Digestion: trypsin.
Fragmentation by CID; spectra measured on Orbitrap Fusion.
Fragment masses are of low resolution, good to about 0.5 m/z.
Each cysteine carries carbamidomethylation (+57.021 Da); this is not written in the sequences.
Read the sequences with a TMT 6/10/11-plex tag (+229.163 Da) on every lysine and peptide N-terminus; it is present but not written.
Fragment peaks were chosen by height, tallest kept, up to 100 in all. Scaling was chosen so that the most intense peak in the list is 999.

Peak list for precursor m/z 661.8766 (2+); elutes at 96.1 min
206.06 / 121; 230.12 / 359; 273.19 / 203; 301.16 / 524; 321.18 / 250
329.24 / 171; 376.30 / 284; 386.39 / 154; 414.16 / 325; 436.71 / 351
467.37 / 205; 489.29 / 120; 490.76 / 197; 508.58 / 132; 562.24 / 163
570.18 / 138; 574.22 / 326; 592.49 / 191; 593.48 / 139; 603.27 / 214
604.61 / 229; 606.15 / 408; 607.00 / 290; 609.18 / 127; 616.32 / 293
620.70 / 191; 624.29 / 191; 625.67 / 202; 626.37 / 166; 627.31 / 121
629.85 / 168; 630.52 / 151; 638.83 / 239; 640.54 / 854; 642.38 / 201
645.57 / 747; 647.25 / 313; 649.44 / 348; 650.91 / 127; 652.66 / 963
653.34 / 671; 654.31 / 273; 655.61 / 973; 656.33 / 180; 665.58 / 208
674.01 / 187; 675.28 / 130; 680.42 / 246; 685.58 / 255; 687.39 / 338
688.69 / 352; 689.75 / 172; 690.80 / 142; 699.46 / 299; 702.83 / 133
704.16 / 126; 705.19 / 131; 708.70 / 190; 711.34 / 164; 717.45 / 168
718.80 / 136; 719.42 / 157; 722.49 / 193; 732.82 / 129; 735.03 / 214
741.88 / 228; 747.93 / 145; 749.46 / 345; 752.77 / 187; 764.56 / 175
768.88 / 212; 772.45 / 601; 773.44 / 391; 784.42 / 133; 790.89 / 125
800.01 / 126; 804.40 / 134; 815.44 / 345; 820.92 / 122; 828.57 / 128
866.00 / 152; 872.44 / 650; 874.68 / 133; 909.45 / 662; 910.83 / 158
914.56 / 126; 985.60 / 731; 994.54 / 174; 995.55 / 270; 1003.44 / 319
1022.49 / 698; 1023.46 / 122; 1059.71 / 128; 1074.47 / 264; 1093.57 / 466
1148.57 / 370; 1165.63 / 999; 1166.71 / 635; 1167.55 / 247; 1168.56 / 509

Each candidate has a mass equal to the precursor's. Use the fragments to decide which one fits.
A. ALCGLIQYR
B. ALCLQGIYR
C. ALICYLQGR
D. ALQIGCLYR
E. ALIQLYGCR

Answer: B
Tally of matched b and y ions: 8 for A, 12 for B, 6 for C, 8 for D and 7 for E.

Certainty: high, 99%
Peaks accounted for:
mz,ion
273.19,a1
301.16,b1
321.18,y2-NH3
414.16,b2
574.22,b3
652.66,prec-H2O++
687.39,b4
749.46,y6
815.44,b5
872.44,b6
909.45,y7
985.60,b7
1022.49,y8
1023.46,y8 iso1
1148.57,b8